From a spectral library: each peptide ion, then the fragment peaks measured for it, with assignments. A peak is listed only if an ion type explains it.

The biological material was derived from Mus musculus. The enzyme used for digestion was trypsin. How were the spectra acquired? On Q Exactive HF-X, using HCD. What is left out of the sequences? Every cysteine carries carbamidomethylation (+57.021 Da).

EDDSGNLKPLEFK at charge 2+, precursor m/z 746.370
102.055 21 a1
120.081 33 Imm-F
129.103 53 y1-H2O
130.086 23 y1-NH3
147.113 52 y1
217.084 27 a2
227.066 13 b2-H2O
243.133 12 int LE
294.182 78 y2
340.185 13 int PLE
342.092 11 b3-H2O
405.212 16 y3-H2O
423.220 9 y3
566.821 29 y10²⁺
600.186 14 b6-H2O
615.334 12 y11-H2O²⁺
624.336 35 y11²⁺
633.362 100 y5
681.843 9 y12²⁺
713.273 17 b7-H2O
714.257 11 b7-NH3
731.280 13 b7
737.369 86 parent-H2O²⁺
761.459 26 y6
874.535 14 y7
1198.562 18 b11
Confidence: near certain, 99%

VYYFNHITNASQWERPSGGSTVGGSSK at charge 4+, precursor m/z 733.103
101.071 5 Imm-Q
110.072 6 Imm-H
120.081 15 Imm-F
129.102 12 y1-H2O
136.076 91 Imm-Y
147.113 6 y1
159.092 4 Imm-W
216.098 4 int TN
234.145 6 y2
235.144 100 a2
263.139 35 b2
283.144 5 int YF-CO
311.139 3 int YF
399.176 4 int FNH
426.202 3 b3
435.221 15 y5
562.242 8 int YFNH
588.803 6 y13²⁺
653.324 10 y14²⁺
746.363 31 y15²⁺
748.365 10 y22³⁺
786.378 11 y23³⁺
801.880 6 y16-NH3²⁺
810.394 17 y16²⁺
824.379 6 b6
835.403 12 y24³⁺
853.908 19 y17²⁺
889.763 82 y25³⁺
937.453 5 b7
944.114 28 y26³⁺
946.449 12 y19²⁺
996.974 34 y20²⁺
1020.490 5 y12
1053.513 16 y21²⁺
1122.049 4 y22²⁺
1122.544 7 y22²⁺ M+1
Confidence: near certain, 99%

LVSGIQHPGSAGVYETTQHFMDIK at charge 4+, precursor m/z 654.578
110.072 15 Imm-H
120.081 10 Imm-F
129.103 16 y1-H2O
130.086 8 y1-NH3
136.076 51 Imm-Y
147.113 21 y1
185.165 100 a2
213.160 32 b2
235.118 5 int HP
242.151 5 int IQ
242.186 4 y2-H2O
258.145 5 int SGI
260.197 45 y2
506.263 4 y4
531.202 4 int HFMD
560.776 4 y9²⁺
706.828 4 y11²⁺
790.389 9 y6
801.719 24 y22³⁺
883.415 5 y16-H2O²⁺
918.451 4 y7
940.948 21 y17²⁺
1009.473 4 y18²⁺
1019.497 5 y8
1120.544 7 y9
1249.583 4 y10
1412.643 4 y11
Confidence: near certain, 99%